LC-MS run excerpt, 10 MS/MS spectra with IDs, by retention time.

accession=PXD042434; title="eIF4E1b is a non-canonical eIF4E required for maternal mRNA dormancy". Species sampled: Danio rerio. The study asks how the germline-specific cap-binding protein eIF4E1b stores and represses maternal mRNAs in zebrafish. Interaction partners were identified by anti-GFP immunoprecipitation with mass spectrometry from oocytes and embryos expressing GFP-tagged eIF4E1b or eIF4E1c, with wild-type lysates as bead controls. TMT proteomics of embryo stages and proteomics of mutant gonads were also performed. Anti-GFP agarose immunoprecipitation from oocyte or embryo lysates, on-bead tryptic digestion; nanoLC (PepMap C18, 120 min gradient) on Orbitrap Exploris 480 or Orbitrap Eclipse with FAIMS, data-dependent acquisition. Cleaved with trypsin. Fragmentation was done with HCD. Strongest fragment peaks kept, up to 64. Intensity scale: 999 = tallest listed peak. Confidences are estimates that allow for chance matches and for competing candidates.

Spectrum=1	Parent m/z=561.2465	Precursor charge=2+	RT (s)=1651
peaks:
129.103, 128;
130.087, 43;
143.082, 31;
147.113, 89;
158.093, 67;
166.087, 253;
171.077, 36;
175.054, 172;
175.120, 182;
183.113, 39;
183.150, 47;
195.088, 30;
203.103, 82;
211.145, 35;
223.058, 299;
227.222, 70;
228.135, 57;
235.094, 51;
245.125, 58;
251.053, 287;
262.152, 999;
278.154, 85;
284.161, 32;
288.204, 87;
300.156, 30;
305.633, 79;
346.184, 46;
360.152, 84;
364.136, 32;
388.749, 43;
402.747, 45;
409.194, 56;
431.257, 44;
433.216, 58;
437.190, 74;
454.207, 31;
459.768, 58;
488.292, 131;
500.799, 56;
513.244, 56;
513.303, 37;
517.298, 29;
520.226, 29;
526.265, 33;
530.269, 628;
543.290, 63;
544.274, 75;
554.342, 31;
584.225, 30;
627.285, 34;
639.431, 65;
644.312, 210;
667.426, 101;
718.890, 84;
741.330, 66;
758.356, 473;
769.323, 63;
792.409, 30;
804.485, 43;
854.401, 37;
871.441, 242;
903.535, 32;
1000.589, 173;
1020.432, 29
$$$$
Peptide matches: {"TC[+45.9877]INNPSGNR": 0.90}
Peak labels: 158.093: y(1)-NH3, 175.120: y(1), 223.058: a(2), 228.135: internal IN, 251.053: b(2), 346.184: y(3), 364.136: b(3), 433.216: y(4), 513.244: y(5)-NH3, 530.269: y(5), 627.285: y(6)-NH3, 644.312: y(6), 741.330: y(7)-NH3, 758.356: y(7), 871.441: y(8), 1020.432: y(9)

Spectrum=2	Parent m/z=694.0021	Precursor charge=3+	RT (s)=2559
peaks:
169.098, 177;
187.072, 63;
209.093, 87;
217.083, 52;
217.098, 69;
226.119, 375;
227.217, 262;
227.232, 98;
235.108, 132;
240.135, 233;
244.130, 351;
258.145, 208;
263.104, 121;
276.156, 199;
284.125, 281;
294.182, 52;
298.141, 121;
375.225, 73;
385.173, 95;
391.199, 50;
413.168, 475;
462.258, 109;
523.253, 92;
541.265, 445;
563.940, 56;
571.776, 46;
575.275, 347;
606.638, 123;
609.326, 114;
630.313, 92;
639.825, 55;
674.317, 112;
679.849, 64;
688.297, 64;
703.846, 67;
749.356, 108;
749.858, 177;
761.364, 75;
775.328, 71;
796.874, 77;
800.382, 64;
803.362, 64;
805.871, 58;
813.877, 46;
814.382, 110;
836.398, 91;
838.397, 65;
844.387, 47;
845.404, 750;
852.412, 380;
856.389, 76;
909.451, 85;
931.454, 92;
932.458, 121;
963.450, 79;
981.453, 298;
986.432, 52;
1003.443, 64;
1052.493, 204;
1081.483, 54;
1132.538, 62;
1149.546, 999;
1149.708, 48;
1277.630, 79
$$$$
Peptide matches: {"FDKPADEKPAEGGEFSVEK": 0.99}
Peak labels: 169.098: internal PA, 187.072: internal AD, 235.108: a(2), 244.130: internal DK, 258.145: y(2)-H2O, 263.104: b(2), 276.156: y(2), 284.125: internal PAD, 298.141: internal PAE, 375.225: y(3), 391.199: b(3), 413.168: internal PADE, 462.258: y(4), 541.265: b(10)-H2O^2+, 563.940: y(16)^3+, 575.275: y(11)^2+, 606.638: y(17)^3+, 609.326: y(5), 630.313: y(12)-H2O^2+, 674.317: b(6), 703.846: y(13)^2+, 761.364: y(14)^2+, 796.874: y(15)^2+, 803.362: b(7), 836.398: y(16)-H2O^2+, 844.387: b(16)-H2O^2+, 845.404: y(16)^2+, 852.412: y(8), 909.451: y(17)^2+, 931.454: b(8), 963.450: y(9)-H2O, 981.453: y(9), 1052.493: y(10), 1149.546: y(11), 1277.630: y(12)

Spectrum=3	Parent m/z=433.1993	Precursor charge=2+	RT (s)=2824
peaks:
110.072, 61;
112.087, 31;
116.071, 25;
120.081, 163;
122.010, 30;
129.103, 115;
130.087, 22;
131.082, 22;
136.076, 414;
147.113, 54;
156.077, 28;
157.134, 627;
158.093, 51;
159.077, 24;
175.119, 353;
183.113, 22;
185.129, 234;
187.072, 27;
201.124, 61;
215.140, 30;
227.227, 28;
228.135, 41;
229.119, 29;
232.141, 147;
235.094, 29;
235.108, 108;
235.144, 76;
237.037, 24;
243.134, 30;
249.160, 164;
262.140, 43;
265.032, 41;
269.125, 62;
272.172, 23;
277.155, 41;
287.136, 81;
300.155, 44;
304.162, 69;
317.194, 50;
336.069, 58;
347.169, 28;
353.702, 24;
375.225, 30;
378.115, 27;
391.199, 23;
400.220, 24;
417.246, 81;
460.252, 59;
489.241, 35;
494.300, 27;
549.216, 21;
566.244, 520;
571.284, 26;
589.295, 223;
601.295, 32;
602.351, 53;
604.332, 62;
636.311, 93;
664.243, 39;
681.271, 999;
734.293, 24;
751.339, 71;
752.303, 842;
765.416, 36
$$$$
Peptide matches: {"LADC[+45.9877]IER": 0.90}
Peak labels: 112.087: imm. R-NH3, 157.134: a(2), 158.093: y(1)-NH3, 159.077: internal AD-CO, 175.119: y(1), 185.129: b(2), 187.072: internal AD, 215.140: internal IE-CO, 237.037: internal DC[+45.9877]-CO, 243.134: internal IE, 265.032: internal DC[+45.9877], 287.136: y(2)-NH3, 300.155: b(3), 304.162: y(2), 336.069: internal ADC[+45.9877], 378.115: internal DC[+45.9877]I, 400.220: y(3)-NH3, 417.246: y(3), 549.216: y(4)-NH3, 566.244: y(4), 664.243: y(5)-NH3, 681.271: y(5), 734.293: y(6)-H2O, 752.303: y(6)

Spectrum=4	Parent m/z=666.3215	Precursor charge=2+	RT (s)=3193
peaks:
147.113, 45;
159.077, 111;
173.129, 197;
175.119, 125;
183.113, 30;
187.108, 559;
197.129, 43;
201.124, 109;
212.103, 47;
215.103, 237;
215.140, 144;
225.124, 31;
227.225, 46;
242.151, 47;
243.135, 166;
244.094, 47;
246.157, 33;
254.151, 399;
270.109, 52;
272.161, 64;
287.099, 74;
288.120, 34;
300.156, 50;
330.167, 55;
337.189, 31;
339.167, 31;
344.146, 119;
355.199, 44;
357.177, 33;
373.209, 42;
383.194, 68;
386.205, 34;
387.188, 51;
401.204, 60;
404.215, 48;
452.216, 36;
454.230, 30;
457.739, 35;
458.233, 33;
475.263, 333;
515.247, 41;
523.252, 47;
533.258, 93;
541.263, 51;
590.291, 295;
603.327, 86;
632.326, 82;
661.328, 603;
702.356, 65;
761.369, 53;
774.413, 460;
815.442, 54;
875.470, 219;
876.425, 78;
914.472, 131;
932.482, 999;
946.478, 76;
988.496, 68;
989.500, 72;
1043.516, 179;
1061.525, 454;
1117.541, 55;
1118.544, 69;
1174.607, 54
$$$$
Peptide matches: {"DVELNEVEQEK": 0.99}
Peak labels: 147.113: y(1), 187.108: a(2), 215.103: b(2), 344.146: b(3), 386.205: y(3)-H2O, 387.188: y(3)-NH3, 404.215: y(3), 515.247: y(4)-H2O, 533.258: y(4), 632.326: y(5), 761.369: y(6), 988.496: y(8), 989.500: y(8) 13C, 1117.541: y(9), 1118.544: y(9) 13C

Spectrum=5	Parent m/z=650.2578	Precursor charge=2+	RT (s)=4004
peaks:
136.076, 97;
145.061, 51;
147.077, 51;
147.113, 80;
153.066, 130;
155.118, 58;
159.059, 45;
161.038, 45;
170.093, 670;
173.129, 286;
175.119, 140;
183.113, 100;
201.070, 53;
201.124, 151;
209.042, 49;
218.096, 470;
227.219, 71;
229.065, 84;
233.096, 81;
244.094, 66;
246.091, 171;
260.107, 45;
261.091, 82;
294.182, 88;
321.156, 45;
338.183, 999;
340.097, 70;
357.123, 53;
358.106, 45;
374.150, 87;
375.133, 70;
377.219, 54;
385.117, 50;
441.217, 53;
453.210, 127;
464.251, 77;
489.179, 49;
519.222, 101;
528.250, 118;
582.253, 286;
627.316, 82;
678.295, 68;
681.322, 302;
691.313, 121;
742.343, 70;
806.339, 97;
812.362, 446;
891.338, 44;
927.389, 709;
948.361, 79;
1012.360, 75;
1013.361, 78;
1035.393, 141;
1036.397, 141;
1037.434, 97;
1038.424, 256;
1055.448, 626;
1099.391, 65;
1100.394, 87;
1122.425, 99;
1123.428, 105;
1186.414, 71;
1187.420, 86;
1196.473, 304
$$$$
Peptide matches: {"LSSGC[+45.9877]DYSM[+15.9949]FK": 0.90}
Peak labels: 136.076: imm. Y, 147.113: y(1), 173.129: a(2), 183.113: b(2)-H2O, 201.124: b(2), 294.182: y(2), 377.219: y(3)-CH4SO, 441.217: y(3), 464.251: y(4)-CH4SO, 528.250: y(4), 627.316: y(5)-CH4SO, 691.313: y(5), 742.343: y(6)-CH4SO, 806.339: y(6), 891.338: y(7)-CH4SO, 948.361: y(8)-CH4SO, 1012.360: y(8), 1013.361: y(8) 13C, 1035.393: y(9)-CH4SO, 1036.397: y(9)-CH4SO 13C, 1099.391: y(9), 1100.394: y(9) 13C, 1122.425: y(10)-CH4SO, 1123.428: y(10)-CH4SO 13C, 1186.414: y(10), 1187.420: y(10) 13C

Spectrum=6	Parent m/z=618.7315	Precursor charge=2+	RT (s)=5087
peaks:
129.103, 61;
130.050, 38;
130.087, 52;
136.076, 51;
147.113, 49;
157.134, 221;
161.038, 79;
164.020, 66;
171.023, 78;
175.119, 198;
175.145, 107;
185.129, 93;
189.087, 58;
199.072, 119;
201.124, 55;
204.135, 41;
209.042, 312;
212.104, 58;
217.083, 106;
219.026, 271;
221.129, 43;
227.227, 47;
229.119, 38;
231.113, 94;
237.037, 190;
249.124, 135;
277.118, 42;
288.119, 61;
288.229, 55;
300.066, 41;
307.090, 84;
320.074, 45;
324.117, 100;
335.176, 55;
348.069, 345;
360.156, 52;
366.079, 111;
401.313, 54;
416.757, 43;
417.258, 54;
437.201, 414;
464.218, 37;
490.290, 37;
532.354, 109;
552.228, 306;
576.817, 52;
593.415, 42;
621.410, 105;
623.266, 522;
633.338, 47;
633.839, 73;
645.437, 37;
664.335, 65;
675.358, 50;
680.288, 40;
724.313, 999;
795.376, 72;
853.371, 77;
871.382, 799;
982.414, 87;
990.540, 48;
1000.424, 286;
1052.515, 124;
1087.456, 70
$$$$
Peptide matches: {"C[+45.9877]SEFTADIC[+45.9877]R": 0.90}
Peak labels: 175.119: y(1), 189.087: internal SE-CO, 199.072: internal SE-H2O, 201.124: internal DI-CO, 209.042: a(2), 217.083: internal SE, 219.026: b(2)-H2O, 221.129: internal FT-CO, 229.119: internal DI, 231.113: internal FT-H2O, 237.037: b(2), 249.124: internal FT, 277.118: internal EF, 288.119: internal TAD, 307.090: y(2)-NH3, 324.117: y(2), 348.069: b(3)-H2O, 366.079: b(3), 437.201: y(3), 552.228: y(4), 623.266: y(5), 724.313: y(6), 853.371: y(7)-H2O, 871.382: y(7), 982.414: y(8)-H2O, 1000.424: y(8), 1087.456: y(9)

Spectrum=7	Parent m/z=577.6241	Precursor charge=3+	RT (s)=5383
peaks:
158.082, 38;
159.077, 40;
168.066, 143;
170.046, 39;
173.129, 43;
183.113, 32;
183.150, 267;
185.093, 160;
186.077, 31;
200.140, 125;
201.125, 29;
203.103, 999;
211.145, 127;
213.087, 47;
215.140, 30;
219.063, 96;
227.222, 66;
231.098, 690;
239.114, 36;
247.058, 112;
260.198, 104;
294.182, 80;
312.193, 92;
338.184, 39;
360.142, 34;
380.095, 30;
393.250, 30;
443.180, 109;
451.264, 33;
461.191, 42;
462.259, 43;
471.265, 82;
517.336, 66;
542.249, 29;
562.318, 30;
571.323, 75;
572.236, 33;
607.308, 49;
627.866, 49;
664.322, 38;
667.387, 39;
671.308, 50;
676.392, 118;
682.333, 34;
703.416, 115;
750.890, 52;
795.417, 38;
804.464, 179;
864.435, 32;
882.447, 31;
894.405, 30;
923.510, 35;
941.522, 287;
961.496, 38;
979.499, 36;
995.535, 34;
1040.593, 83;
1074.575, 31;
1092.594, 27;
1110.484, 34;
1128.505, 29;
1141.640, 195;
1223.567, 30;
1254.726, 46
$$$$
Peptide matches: {"TEC[+45.9877]PITVHTWGSLIK": 0.90}
Peak labels: 173.129: internal TV-CO, 183.113: internal TV-H2O, 183.150: internal PI-CO, 201.125: internal TV, 203.103: a(2), 211.145: internal PI, 213.087: b(2)-H2O, 215.140: internal IT, 219.063: internal C[+45.9877]P-CO, 231.098: b(2), 239.114: internal HT, 247.058: internal C[+45.9877]P, 260.198: y(2), 294.182: internal PIT-H2O, 312.193: internal PIT, 338.184: internal TVH, 360.142: internal C[+45.9877]PI, 380.095: b(3), 451.264: y(12)^3+, 461.191: internal C[+45.9877]PIT, 462.259: y(8)-H2O^2+, 471.265: y(8)^2+, 517.336: y(5), 562.318: y(10)-H2O^2+, 571.323: y(10)^2+, 627.866: y(11)^2+, 667.387: y(12)-H2O^2+, 676.392: y(12)^2+, 703.416: y(6), 750.890: y(13)^2+, 804.464: y(7), 923.510: y(8)-H2O, 941.522: y(8), 1040.593: y(9), 1141.640: y(10), 1254.726: y(11)

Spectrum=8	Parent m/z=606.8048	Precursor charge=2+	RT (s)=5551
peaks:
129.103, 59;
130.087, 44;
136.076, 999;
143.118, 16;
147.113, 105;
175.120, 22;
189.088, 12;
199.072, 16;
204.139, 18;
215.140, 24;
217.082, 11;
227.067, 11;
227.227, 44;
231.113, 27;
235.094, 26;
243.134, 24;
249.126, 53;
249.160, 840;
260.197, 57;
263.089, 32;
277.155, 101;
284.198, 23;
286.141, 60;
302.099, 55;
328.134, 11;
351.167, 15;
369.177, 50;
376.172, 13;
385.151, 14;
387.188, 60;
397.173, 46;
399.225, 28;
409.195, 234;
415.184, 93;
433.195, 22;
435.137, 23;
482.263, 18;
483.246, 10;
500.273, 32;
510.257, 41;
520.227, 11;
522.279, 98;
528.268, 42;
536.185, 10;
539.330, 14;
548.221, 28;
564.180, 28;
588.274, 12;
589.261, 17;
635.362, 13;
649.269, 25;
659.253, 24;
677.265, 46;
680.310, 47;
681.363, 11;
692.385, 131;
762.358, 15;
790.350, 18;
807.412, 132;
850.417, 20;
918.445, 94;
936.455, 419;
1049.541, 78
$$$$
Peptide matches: {"YIEDGLIC[+45.9877]LK": 0.90}
Peak labels: 129.103: y(1)-H2O, 130.087: y(1)-NH3, 136.076: imm. Y, 147.113: y(1), 215.140: internal IE-CO, 235.094: internal IC[+45.9877]-CO, 243.134: internal IE, 249.160: a(2), 260.197: y(2), 263.089: internal IC[+45.9877], 277.155: b(2), 284.198: internal GLI, 286.141: internal DGL, 302.099: internal EDG, 376.172: internal LIC[+45.9877], 399.225: internal DGLI, 409.195: y(3), 415.184: internal IEDG, 433.195: internal GLIC[+45.9877], 522.279: y(4), 635.362: y(5), 692.385: y(6), 807.412: y(7), 918.445: y(8)-H2O, 936.455: y(8), 1049.541: y(9)

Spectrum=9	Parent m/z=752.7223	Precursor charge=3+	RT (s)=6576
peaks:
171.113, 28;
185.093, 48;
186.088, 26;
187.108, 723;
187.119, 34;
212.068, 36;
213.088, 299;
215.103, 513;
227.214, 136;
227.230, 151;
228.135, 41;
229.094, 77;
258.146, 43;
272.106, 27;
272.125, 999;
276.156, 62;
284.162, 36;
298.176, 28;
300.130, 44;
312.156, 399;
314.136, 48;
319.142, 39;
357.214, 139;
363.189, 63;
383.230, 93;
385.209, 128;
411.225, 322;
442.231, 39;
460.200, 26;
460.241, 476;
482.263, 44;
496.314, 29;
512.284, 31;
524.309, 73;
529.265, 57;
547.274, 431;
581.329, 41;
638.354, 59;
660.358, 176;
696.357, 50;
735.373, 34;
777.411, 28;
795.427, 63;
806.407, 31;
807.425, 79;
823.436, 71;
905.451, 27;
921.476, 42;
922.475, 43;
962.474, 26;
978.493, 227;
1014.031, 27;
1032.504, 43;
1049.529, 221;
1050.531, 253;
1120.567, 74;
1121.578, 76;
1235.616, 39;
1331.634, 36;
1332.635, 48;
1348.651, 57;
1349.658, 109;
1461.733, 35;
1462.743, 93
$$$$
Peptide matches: {"DVGLPDVVINNAAGNFISPSEK": 0.98}
Peak labels: 171.113: internal GL, 185.093: internal SP, 186.088: internal NA, 187.108: a(2), 213.088: internal PD, 215.103: b(2), 228.135: internal IN, 229.094: internal NN, 258.146: y(2)-H2O, 272.125: b(3), 276.156: y(2), 298.176: internal ISP, 300.130: internal NNA, 312.156: internal PDV, 314.136: internal PSE, 319.142: internal GNF, 357.214: a(4), 363.189: y(3), 385.209: b(4), 411.225: internal PDVV, 442.231: y(4)-H2O, 460.241: y(4), 482.263: b(5), 524.309: internal PDVVI, 529.265: y(5)-H2O, 547.274: y(5), 638.354: internal PDVVIN, 660.358: y(6), 696.357: b(7), 777.411: b(8)-H2O, 795.427: b(8), 807.425: y(7), 921.476: y(8), 922.475: y(8) 13C, 978.493: y(9), 1032.504: y(10)-NH3, 1049.529: y(10), 1050.531: y(10) 13C, 1120.567: y(11), 1121.578: y(11) 13C, 1331.634: y(13)-NH3, 1332.635: y(13)-NH3 13C, 1348.651: y(13), 1461.733: y(14)

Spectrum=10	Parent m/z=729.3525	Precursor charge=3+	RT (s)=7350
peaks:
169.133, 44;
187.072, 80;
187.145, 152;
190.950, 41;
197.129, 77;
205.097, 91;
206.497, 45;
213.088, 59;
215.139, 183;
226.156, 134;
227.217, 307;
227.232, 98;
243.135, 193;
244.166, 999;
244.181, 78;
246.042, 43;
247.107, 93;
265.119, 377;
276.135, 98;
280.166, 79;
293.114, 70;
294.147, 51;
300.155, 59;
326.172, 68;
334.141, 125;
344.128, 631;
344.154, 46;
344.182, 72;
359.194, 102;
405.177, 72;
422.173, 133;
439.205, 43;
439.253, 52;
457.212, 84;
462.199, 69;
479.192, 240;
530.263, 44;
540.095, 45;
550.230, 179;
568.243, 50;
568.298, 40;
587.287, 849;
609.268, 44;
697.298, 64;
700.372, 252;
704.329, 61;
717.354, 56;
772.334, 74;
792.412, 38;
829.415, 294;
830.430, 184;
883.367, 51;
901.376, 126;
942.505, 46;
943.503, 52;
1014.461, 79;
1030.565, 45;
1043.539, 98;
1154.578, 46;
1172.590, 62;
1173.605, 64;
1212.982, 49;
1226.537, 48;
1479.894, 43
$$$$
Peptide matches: {"EYFGAFGEIETIELPMDPK": 0.99}
Peak labels: 187.072: internal GE, 187.145: internal TI-CO, 197.129: internal TI-H2O, 205.097: internal FG, 213.088: internal DP, 215.139: internal TI, 226.156: y(2)-H2O, 243.135: internal EI, 244.166: y(2), 265.119: a(2), 276.135: internal FGA, 293.114: b(2), 294.147: y(5)^2+, 300.155: internal GEI, 326.172: internal IET-H2O, 334.141: internal FGE, 344.128: internal PMD, 344.182: internal IET, 359.194: y(3), 405.177: internal AFGE, 422.173: b(3)-H2O, 457.212: internal LPMD, 479.192: b(4)-H2O, 550.230: b(5)-H2O, 568.243: b(5), 587.287: y(5), 697.298: b(6)-H2O, 700.372: y(6), 772.334: b(7), 829.415: y(7), 883.367: b(8)-H2O, 901.376: b(8), 942.505: y(8), 943.503: y(8) 13C, 1014.461: b(9), 1043.539: y(9), 1154.578: y(10)-H2O, 1172.590: y(10), 1226.537: b(11)-H2O